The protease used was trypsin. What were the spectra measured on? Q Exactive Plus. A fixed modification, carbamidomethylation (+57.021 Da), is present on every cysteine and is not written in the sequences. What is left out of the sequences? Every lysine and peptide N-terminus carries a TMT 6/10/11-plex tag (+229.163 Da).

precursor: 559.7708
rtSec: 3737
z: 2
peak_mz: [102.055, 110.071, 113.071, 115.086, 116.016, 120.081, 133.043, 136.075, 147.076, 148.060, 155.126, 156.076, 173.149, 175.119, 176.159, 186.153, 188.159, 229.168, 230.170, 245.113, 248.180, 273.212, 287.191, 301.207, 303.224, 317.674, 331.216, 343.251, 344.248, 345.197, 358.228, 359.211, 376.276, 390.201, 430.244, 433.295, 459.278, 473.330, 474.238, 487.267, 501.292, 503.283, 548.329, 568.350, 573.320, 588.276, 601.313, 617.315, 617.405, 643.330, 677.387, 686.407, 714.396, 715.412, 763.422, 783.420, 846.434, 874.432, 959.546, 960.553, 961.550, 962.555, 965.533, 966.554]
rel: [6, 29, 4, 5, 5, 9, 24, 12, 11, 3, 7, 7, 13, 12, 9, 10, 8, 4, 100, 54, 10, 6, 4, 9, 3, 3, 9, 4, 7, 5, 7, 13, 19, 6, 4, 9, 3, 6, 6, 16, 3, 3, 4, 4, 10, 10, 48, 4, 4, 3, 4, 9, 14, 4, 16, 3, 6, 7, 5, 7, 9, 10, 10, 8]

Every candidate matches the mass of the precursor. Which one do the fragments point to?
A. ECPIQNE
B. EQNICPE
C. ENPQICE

Best fit: B

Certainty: 98%
Fragment ions:
tag ion: 230.170
y2: 245.113
b3: 601.313
immonium C(cam): 133.043
b2: 487.267
b4: 714.396
b1: 359.211
a3: 573.320
a1: 331.216
b5: 874.432
a5: 846.434
immonium E: 102.055
y1: 148.060
a2: 459.278